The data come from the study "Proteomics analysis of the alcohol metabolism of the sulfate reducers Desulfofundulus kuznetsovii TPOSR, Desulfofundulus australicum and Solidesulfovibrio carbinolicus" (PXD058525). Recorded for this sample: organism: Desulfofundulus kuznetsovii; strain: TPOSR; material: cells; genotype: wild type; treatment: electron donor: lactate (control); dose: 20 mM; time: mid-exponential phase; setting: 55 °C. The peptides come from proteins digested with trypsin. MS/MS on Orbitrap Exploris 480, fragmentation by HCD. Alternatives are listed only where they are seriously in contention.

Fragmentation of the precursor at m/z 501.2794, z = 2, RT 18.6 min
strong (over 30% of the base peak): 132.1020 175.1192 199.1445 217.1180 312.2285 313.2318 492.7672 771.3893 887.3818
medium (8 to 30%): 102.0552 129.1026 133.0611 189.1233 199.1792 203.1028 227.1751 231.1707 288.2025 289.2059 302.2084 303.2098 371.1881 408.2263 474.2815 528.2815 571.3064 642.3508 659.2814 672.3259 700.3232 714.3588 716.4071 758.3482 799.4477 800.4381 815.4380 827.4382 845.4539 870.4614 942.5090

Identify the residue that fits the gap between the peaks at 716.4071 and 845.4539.
The match is glutamate (E): gap 129.0468, residue mass 129.0426.

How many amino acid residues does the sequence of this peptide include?
7 amino acid residues.

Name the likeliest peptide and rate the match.
RELEWLR
How sure: 98%

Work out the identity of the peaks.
{"immonium E": 102.0552, "y1": 175.1192, "y2": 288.2025, "y3": 474.2815, "parent-NH3(2+)": 492.7672, "b4": 528.2815, "b5": 714.3588, "y5": 716.4071, "a6": 799.4477, "b6": 827.4382, "y6": 845.4539}

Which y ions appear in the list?
y1, y2, y3, y5 and y6.